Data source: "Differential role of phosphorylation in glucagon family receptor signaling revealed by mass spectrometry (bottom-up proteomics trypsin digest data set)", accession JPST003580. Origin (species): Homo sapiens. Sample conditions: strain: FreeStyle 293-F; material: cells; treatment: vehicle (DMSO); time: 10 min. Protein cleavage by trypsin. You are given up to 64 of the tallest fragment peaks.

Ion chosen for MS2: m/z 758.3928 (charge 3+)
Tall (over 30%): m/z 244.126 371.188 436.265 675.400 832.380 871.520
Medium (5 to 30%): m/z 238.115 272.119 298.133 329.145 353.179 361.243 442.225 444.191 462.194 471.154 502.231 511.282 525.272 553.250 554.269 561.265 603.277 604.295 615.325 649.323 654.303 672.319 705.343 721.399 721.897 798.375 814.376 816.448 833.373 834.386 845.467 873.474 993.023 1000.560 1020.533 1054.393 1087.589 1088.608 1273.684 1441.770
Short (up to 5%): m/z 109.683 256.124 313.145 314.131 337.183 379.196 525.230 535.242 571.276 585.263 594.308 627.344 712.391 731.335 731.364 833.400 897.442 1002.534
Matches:
1. [Carbamidomethyl]-DVVMTQTPASVSEPVGGTVTIK - 75%
2. anything else - 25%
Neutral mass: 2272.157 Da
Peak identities: 244.126 -> a2, 272.119 -> b2, 314.131 -> SEP internal, 353.179 -> b3-H2O, 361.243 -> y3, 371.188 -> b3, 436.265 -> y9++, 442.225 -> PASVS internal, 502.231 -> b4, 511.282 -> PVGGTV internal, 585.263 -> b5-H2O, 603.277 -> b5, 675.400 -> y7, 712.391 -> y15-H2O++, 721.399 -> y15++, 721.897 -> y15++ isotope, 731.335 -> b6, 814.376 -> b7-H2O, 832.380 -> b7, 871.520 -> y9, 993.023 -> y20-NH3++, 1000.560 -> y10, 1087.589 -> y11, 1273.684 -> y13, 1441.770 -> y15